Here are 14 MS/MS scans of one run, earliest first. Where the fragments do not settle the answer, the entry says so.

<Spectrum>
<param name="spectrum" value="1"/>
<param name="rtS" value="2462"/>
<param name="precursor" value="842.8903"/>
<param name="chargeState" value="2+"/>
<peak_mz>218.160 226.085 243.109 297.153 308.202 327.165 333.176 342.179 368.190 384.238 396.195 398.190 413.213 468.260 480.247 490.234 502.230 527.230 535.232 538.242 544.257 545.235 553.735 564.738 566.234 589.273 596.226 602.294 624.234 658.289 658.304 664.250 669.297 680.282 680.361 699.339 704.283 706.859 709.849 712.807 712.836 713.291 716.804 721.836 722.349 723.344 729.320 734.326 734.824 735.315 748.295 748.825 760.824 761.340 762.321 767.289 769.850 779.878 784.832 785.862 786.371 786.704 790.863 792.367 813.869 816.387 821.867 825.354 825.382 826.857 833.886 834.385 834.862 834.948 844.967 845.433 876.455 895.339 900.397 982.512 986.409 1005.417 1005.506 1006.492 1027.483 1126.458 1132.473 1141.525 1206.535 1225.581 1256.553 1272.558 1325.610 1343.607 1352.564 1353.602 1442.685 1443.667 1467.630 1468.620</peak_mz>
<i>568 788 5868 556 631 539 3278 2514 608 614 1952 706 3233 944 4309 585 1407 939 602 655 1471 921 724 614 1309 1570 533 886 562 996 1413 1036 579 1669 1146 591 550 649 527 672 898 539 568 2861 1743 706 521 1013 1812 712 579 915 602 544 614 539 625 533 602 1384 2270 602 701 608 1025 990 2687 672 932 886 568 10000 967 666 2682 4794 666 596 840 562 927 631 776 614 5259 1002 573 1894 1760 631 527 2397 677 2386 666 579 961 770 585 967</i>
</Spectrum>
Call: not identified

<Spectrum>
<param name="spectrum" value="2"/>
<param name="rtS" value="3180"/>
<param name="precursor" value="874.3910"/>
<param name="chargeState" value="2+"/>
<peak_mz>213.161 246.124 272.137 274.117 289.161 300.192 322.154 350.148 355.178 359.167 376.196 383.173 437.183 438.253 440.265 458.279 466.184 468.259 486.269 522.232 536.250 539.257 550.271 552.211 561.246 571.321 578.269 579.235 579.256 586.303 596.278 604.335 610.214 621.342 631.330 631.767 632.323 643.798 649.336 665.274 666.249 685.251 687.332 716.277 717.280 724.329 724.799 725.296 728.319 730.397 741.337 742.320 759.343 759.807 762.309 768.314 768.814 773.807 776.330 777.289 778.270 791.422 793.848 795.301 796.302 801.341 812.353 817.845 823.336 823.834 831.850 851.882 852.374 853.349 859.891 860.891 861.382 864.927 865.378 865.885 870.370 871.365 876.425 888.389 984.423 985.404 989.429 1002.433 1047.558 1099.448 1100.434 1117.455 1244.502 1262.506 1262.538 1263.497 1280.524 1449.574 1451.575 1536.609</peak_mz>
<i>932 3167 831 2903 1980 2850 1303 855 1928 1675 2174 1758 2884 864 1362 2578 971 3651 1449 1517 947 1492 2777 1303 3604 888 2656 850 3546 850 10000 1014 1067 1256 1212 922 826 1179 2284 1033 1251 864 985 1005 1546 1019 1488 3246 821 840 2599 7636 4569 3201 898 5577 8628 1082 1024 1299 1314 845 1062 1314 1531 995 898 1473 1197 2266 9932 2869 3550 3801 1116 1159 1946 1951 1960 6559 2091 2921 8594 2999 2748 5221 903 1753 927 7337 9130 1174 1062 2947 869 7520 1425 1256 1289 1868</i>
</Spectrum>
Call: no confident match

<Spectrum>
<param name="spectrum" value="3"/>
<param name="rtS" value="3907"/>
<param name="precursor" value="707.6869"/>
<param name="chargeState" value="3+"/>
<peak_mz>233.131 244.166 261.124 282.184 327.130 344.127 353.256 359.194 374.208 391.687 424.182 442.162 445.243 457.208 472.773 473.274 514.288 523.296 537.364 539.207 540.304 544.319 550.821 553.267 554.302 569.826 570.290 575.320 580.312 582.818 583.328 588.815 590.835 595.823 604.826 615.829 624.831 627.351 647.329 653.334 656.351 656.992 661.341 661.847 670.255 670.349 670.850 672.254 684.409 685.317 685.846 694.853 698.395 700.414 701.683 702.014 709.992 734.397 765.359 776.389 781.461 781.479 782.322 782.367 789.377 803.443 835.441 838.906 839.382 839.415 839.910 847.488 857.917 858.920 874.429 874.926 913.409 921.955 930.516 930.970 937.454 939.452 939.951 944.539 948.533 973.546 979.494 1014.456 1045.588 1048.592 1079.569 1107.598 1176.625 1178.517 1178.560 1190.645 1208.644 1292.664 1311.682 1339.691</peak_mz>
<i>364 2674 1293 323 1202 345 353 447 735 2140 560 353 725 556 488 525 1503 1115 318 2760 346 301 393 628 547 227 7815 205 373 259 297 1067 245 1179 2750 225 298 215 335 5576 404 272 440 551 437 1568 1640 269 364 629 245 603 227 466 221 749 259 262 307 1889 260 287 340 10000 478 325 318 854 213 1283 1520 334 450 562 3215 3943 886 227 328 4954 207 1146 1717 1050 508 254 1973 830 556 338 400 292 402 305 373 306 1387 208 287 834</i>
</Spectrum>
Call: YPLAVRPFYTMPDPNN(deam)PK [0.98]
Identified fragments: y7+ (782.367), y5+ (570.290), y17+++ (653.334), y16++ (930.970), y15++ isotope (874.926), y15++ (874.429), int PDPNN(deam) (539.207), b10++ (604.826), y2+ (244.166), y7++ (391.687), y17++ (979.494), b13++ (776.389), b16++ isotope (939.951), b11++ isotope (670.850), b11++ (670.349), y14++ 2nd isotope (839.910), b10+ (1208.644), b2+ (261.124), y14++ isotope (839.415), int DPN (327.130), b10-H2O++ (595.823), b16++ (939.452), b8+ (944.539), y8+ (913.409), y14++ (838.906), b11+ (1339.691), y9+ (1014.456), parent-NH3+++ (702.014), b3+ (374.208), b4+ (445.243), y6+ (685.317), y5-NH3+ (553.267), int PDPN (424.182), y8++ (457.208), b11-H2O++ isotope (661.847), b9++ (554.302), b8++ isotope (473.274), b8++ (472.773), y13++ (789.377), b6+ (700.414), y3+ (359.194), b11-H2O++ (661.341), a2+ (233.131), int MPD (344.127), int PLA (282.184), b10-H2O+ (1190.645), b5+ (544.319), b9+ (1107.598), y16-H2O++ (921.955), parent-H2O+++ (701.683)

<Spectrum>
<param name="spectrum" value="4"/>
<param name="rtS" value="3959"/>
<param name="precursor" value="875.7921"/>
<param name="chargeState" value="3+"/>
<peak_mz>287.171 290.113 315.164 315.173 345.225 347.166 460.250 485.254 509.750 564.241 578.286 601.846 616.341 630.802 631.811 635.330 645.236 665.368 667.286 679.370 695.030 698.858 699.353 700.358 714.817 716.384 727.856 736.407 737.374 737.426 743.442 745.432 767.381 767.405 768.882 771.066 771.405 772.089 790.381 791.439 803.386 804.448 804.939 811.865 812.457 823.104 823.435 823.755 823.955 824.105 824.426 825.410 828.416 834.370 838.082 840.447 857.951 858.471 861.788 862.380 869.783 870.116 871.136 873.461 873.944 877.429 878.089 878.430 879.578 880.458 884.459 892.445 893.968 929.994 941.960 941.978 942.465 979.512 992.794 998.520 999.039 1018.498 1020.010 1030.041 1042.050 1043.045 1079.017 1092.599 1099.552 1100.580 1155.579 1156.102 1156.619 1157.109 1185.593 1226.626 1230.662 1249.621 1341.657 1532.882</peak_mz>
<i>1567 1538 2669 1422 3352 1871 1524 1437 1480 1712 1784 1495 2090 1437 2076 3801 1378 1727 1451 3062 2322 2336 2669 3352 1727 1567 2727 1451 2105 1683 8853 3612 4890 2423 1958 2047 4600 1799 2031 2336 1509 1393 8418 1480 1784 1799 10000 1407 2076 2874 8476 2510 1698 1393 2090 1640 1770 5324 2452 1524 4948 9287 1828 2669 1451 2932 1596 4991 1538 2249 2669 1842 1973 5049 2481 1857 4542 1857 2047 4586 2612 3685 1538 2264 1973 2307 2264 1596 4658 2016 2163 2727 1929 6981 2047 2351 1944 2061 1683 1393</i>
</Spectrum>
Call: TGGVLDSHLVLHQLHC(cam)N(deam)GVLEGIR [0.99]
Identified fragments: parent-NH3+++ (870.116), y7+ (743.442), y8+ (858.471), y16++ (929.994), parent-H2O+++ (869.783), b8+ (767.381), y19++ (1099.552), y17++ (998.520), b17++ isotope (942.465), y9+ (1018.498), y3+ (345.225), b13++ (679.370), y20++ (1156.102), b4+ (315.164), y15++ (873.461), b16++ (884.459), b17++ (941.960), y12++ (698.858), b9+ (880.458), y10+ (1155.579), y18++ (1042.050), b10+ (979.512), y22+++ (823.104), y10++ (578.286), y8-H2O+ (840.447), b11+ (1092.599), a4+ (287.171), b19++ (1020.010), y9++ (509.750), b15++ (804.448)

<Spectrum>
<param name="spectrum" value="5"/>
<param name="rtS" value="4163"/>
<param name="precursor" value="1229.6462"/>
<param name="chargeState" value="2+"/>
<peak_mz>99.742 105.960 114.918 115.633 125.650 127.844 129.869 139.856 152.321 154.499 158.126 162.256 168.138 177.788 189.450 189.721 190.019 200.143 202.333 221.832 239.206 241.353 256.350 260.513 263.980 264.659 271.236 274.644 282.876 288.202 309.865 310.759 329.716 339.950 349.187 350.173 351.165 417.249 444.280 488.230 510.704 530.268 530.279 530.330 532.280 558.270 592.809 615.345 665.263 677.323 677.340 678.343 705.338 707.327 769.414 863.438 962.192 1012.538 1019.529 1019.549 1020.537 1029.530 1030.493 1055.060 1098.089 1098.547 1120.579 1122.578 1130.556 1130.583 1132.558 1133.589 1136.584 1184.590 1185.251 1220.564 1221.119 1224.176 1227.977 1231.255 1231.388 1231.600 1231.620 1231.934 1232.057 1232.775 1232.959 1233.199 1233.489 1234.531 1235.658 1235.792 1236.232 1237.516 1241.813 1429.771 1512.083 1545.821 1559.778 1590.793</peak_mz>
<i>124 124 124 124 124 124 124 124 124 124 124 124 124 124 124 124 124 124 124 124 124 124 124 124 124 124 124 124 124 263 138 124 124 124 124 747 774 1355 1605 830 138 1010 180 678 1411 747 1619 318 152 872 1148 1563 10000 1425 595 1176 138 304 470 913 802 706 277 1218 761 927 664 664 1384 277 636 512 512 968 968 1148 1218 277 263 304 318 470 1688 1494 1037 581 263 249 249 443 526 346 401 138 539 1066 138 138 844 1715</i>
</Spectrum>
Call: SVYAHFPINTVVTENGQAVE(me)IR [0.45] / SVYAHFPINTVVTE(me)NGQAVEIR [0.20] / other [0.35]
Identified fragments under the best match: b6+ (705.338), b10+ (1130.556), y19++ (1055.060), parent-NH3++ (1221.119), a6+ (677.340), b13+ (1429.771), y18++ (1019.549), b3+ (350.173), b5+ (558.270), b9+ (1029.530), y4+ (530.330), y7-NH3+ (769.414), b21-H2O++ (1133.589), y20++ (1136.584), y10+ (1130.583), y2+ (288.202)

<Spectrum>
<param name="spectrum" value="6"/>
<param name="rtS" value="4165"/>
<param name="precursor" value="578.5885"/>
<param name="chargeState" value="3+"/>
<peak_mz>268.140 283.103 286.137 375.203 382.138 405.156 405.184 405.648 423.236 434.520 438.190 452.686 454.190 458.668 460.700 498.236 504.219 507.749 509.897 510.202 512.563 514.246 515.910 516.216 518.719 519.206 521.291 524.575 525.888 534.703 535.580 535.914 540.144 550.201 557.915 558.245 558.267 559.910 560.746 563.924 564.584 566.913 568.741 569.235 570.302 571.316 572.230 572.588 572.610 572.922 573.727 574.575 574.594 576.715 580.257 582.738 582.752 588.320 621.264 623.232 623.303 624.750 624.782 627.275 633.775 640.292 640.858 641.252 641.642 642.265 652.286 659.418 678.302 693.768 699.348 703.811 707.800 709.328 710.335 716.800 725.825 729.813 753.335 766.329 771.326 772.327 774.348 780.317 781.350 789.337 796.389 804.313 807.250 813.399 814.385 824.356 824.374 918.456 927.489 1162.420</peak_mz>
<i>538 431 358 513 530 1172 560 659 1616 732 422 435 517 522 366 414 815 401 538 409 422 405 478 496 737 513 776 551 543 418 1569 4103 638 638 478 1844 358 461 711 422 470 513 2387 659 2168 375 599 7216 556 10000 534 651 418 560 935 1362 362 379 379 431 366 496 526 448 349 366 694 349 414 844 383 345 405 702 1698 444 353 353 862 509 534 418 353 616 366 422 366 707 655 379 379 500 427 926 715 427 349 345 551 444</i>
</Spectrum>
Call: EGVFHAELNEFFTR, carrying a calcium ion in place of two protons (+37.947 Da) at an undetermined site [0.90]
Identified fragments: parent-NH3+++ (572.922), parent-H2O+++ (572.588), y4+ (570.302), y5+ (699.348), y3+ (423.236), y13+++ (535.580), b10++ (582.738), y6+ (813.399), b13++ (780.317), b10-H2O++ (573.727), b12++ (729.813), b6-H2O+ (623.303), b13-H2O++ (771.326), y12++ (774.348), y9++ (582.752), b3+ (286.137)

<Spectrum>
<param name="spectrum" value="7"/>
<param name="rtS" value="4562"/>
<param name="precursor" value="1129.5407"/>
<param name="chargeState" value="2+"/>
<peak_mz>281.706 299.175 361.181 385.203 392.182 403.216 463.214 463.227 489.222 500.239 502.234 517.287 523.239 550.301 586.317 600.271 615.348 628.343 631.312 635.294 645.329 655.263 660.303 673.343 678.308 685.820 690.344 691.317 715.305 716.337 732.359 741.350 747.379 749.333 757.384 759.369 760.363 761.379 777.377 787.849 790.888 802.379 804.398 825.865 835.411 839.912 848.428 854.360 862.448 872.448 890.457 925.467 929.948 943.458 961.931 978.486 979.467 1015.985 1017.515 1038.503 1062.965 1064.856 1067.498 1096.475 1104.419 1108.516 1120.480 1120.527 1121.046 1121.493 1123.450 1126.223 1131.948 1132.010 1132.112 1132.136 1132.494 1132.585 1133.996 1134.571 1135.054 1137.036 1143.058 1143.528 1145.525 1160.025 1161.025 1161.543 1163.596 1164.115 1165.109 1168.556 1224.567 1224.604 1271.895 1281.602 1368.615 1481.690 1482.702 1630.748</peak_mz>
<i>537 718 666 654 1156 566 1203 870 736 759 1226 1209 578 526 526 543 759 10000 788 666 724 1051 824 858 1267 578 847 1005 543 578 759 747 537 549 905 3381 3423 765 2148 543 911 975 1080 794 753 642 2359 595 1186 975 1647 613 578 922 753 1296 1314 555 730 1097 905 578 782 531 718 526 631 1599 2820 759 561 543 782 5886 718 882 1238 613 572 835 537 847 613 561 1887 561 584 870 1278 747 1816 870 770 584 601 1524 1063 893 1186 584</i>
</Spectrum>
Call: DLYANTVLSGGTSM(cam)YPGIADR [0.35] / other [0.65]
Identified fragments: y6+ (628.343), b7-NH3+ (760.363), b7-H2O+ (759.369), parent-NH3++ (1121.046), b7+ (777.377), b8+ (890.457), parent-H2O++ (1120.527), y12+ (1281.602), y8+ (979.467), b6+ (678.308), b4+ (463.214), y14+ isotope (1482.702), b3+ (392.182), y13+ (1368.615), b8-H2O+ (872.448), y15++ (790.888), y14+ (1481.690), b6-H2O+ (660.303), y11+ (1224.567), y14-H2O++ (732.359), y14++ (741.350), y3+ (361.181), b15+ (1630.748)

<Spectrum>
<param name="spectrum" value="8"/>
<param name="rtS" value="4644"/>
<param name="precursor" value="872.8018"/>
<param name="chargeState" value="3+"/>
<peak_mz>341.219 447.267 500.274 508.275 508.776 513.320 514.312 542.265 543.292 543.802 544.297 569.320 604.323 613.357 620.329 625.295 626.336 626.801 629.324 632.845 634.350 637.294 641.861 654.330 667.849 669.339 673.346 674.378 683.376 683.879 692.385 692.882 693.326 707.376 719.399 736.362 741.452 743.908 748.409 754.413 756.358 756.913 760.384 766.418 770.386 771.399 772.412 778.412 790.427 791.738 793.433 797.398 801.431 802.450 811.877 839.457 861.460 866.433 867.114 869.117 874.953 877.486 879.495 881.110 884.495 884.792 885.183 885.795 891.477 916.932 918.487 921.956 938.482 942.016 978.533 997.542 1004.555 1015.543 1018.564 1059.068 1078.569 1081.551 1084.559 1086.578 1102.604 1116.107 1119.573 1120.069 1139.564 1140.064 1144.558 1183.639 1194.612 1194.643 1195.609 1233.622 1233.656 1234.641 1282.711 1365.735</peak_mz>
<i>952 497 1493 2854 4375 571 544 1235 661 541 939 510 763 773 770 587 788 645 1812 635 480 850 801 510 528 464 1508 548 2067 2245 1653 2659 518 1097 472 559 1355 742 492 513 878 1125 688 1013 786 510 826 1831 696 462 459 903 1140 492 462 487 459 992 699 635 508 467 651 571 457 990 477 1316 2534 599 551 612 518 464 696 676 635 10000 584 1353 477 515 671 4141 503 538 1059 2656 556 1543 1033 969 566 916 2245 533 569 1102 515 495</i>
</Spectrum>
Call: VETGILKPN(deam)MVVNFAPSTIQTEVK [0.55] / other [0.45]
Identified fragments: b5+ (500.274), b7+ (741.452), y19++ (1059.068), y7-NH3+ (801.431), b11+ (1183.639), y22++ (1194.643), b14++ (772.412), b12++ (641.861), b6+ (613.357), y5+ (604.323), parent-NH3+++ (867.114), b10+ (1084.559), b12-H2O++ (632.845), y12++ (667.849), y17++ (938.482), b12+ (1282.711)

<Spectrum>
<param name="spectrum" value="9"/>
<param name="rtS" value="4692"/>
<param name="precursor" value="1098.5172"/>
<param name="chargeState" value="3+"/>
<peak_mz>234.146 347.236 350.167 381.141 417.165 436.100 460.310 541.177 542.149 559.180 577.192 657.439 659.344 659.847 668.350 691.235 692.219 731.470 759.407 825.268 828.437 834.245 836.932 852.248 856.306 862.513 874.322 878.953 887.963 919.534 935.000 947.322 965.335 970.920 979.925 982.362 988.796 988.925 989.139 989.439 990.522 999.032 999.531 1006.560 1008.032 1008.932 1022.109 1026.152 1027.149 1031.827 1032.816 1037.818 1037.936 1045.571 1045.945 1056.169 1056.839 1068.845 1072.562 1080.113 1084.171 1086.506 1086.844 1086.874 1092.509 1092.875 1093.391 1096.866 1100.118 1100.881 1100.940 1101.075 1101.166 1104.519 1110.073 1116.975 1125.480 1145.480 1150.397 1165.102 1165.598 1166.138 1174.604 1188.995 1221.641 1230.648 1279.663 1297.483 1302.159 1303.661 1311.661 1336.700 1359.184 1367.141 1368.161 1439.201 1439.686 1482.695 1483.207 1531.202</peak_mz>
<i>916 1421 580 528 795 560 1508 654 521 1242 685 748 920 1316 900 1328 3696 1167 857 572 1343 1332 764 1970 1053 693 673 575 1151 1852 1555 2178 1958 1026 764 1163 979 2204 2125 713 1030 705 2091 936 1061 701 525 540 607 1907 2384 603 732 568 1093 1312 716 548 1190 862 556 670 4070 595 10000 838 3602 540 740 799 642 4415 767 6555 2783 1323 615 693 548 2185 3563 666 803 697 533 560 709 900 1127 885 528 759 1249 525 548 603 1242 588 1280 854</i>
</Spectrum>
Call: EAESC(cam)DC(cam)LQGFQLT(-h2o)HSLGGGTGSGMGTLLISK [0.45] / EAESC(cam)DC(cam)LQGFQLTHSLGGGT(-h2o)GSGMGTLLISK [0.25] / EAESC(cam)DC(cam)LQGFQLTHS(-h2o)LGGGTGSGMGTLLISK [0.05] / EAESC(cam)DC(cam)LQGFQLTHSLGGGTGS(-h2o)GMGTLLISK [0.05] / other [0.20]
Identified fragments under the best match: parent-H2O+++ (1092.509), y23++ (1101.075), b6+ (692.219), b9+ (1093.391), y24++ isotope (1165.598), y24++ (1165.102), b8-H2O+ (947.322), b7+ (852.248), b8+ (965.335), y30+++ (1031.827), y9+ (919.534), y20++ (935.000), y4+ (460.310), y18-NH3++ (828.437), b7-H2O+ (834.245), y15-NH3++ (659.847), y29++ isotope (1483.207), y27++ (1359.184), b5-H2O+ (559.180), y22++ (1072.562), y7+ (731.470), y21-NH3++ (990.522), b17-H2O++ (970.920), y10+ (1006.560), y15-H2O++ (659.344), y2+ (234.146), y15++ (668.350), b11+ (1297.483), y17-H2O++ (759.407), b4+ (417.165), y18++ (836.932), b17++ (979.925), y21++ (999.032), y8+ (862.513), b5+ (577.192), y28++ (1439.201), y29++ (1482.695), y11-H2O+ (1045.571), b10+ (1150.397), y13+ (1221.641)

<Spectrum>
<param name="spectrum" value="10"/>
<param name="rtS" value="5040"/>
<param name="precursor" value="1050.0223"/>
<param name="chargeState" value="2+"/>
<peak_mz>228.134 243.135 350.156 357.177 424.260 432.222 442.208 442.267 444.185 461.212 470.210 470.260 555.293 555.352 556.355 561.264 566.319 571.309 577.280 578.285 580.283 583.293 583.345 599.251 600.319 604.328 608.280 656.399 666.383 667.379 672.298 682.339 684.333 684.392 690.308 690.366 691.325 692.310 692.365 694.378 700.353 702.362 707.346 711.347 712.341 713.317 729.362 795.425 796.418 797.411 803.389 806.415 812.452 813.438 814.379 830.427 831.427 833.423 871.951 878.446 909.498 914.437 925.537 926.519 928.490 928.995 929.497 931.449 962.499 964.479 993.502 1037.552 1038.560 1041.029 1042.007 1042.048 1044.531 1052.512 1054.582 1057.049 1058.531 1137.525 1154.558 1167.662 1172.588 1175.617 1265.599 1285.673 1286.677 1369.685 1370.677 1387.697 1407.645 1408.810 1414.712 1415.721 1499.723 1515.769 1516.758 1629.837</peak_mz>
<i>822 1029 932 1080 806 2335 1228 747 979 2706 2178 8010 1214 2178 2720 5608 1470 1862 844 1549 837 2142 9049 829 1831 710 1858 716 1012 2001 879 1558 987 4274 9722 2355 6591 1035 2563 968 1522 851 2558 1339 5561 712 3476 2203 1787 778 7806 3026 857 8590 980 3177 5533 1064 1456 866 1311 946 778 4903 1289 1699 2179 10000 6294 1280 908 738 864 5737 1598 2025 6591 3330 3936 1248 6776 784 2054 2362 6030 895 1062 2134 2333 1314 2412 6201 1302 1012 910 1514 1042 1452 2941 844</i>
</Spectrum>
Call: unknown

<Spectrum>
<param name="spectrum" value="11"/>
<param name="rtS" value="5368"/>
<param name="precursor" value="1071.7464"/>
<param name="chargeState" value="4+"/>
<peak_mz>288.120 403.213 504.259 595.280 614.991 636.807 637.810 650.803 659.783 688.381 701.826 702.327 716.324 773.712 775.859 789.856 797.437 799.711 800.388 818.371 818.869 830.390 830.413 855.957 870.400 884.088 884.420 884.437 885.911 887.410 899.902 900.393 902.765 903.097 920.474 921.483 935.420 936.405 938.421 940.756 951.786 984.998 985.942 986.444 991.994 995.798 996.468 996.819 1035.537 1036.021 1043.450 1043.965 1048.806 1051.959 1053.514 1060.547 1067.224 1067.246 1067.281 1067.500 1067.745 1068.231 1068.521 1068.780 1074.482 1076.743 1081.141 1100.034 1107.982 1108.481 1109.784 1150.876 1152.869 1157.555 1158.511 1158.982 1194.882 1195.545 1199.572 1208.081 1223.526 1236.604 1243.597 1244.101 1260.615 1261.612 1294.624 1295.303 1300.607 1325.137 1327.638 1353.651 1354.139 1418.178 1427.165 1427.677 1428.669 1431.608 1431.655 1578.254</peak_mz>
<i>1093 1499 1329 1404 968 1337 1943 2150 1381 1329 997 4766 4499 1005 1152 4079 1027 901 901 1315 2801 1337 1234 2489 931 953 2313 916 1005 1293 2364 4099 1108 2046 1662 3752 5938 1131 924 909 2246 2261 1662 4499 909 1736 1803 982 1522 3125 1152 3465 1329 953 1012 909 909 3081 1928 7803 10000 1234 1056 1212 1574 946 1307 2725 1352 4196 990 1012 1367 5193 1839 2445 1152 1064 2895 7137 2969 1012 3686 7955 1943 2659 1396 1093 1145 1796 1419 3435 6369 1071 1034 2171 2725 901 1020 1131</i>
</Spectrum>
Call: unassigned

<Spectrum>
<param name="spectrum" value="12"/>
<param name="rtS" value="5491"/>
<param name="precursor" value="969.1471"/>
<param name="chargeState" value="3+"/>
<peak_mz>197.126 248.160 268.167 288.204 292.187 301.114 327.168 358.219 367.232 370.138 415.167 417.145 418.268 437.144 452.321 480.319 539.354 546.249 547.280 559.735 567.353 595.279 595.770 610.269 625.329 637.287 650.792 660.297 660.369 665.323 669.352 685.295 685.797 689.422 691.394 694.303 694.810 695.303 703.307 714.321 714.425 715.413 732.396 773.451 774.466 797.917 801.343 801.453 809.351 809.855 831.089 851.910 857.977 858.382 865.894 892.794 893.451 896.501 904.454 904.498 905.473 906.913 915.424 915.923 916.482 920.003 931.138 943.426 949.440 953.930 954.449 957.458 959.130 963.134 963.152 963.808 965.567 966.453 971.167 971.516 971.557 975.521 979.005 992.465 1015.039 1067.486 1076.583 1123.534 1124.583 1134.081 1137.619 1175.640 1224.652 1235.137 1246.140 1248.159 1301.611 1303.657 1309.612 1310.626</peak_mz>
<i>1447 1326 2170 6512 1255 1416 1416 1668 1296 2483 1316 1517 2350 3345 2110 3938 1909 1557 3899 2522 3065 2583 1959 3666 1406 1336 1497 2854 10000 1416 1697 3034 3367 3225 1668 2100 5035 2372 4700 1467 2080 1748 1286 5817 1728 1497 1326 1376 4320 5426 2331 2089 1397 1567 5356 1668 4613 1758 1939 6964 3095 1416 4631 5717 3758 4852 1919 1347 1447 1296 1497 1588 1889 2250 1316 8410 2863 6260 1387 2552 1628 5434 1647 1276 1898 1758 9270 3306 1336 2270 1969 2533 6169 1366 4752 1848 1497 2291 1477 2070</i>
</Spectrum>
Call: NDANPQTHAFVTSPDLVTAMILSGDLR with a sodium ion in place of a proton (+21.982 Da) (unlocalised) [0.40] / other [0.60]
Identified fragments: y6+ (660.369), y10+ (1076.583), y8+ (904.498), y2+ (288.204), y7+ (773.451), b17++ isotope (915.923), y9+ (975.521), b15++ isotope (809.855), b16++ (865.894), b13++ (703.307), b17++ (915.424), b15++ (809.351), y5+ (547.280), b4+ (437.144), b21++ (1123.534), y11+ (1175.640), b10++ (559.735), parent-H2O+++ (963.134), b13-H2O++ (694.303), int MIL (358.219), b12-H2O++ (650.792), b25++ (1309.612), int PQT (327.168), b17-NH3++ (906.913), y23++ (1235.137), b19-H2O++ (992.465)

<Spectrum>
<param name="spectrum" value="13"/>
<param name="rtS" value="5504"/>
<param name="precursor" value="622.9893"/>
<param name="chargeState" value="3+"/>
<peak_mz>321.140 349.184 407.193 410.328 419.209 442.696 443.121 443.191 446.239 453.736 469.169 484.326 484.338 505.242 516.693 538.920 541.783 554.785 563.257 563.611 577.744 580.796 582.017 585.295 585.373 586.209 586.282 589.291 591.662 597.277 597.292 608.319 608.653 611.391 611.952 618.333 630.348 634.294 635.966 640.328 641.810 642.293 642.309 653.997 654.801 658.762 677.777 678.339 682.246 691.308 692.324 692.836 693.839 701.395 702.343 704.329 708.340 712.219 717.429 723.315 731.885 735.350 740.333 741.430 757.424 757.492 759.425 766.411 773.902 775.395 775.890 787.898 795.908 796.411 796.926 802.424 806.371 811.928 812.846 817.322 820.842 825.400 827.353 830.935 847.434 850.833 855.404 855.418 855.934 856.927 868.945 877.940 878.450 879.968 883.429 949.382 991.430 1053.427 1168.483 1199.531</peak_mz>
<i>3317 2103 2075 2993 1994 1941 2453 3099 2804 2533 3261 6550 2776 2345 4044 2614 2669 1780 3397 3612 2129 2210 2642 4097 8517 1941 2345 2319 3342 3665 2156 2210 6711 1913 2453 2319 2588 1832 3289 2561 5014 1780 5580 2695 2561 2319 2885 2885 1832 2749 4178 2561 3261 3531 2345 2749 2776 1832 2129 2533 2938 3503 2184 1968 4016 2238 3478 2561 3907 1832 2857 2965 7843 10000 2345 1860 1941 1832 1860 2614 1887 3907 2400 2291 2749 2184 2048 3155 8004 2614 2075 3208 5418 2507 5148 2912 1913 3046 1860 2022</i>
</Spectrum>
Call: IYNNVLELIGDTPLVR with a calcium ion in place of two protons (+37.947 Da) (unlocalised) [0.40] / other [0.60]
Identified fragments: y14++ isotope (796.411), y5+ (585.373), y14++ (795.908), y4+ (484.326), y7+ (757.424), b4+ (505.242)

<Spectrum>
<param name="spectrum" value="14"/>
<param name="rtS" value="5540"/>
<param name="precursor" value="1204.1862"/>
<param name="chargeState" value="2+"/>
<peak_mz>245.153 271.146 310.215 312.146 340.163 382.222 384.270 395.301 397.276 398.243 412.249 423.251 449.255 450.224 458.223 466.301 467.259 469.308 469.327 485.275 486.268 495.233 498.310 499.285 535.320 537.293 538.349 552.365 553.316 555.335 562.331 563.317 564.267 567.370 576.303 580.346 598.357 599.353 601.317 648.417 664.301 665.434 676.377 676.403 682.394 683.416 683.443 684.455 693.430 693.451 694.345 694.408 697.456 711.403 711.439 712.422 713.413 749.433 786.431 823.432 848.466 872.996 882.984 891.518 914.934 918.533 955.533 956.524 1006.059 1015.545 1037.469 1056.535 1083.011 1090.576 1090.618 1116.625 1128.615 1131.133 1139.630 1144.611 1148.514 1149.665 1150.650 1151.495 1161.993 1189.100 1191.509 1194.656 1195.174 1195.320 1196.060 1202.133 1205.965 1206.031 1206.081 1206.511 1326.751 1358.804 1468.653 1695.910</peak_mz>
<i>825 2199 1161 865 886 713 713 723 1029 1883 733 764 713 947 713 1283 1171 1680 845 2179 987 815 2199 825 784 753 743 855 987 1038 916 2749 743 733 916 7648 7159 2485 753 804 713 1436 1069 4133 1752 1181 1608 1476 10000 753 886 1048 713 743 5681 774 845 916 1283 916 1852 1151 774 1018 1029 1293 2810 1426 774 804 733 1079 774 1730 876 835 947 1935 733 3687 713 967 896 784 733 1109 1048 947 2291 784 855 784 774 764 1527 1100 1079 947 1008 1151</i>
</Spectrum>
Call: LLNGVTIPQGGVLPHIN(deam)QFLFK selected as M+1 [0.40] / other [0.60]
Identified fragments: b7-H2O+ (693.430), b6-H2O+ (580.346), b6+ (598.357), b7+ (711.439), y9+ (1144.611), y17++ (955.533), parent-NH3++ (1195.174), b4+ (398.243), y15++ (848.466), y5+ (682.394), a7+ (683.443), b9-H2O+ (918.533), int VLP (310.215), y15+ (1695.910), b7-NH3+ (694.408), b12+ (1149.665), int PQGG (340.163)

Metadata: Sample from Adineta vaga. Bdelloid rotifer Adineta vaga was exposed to X-ray radiation and its soluble proteome was compared with non-irradiated animals at several times after irradiation. The aim was to find proteins induced by ionizing radiation, such as a horizontally acquired DNA ligase. Sample details: material: whole animal soluble protein extract. Digestion of the proteins employed trypsin. The measurements were made on timsTOF Pro.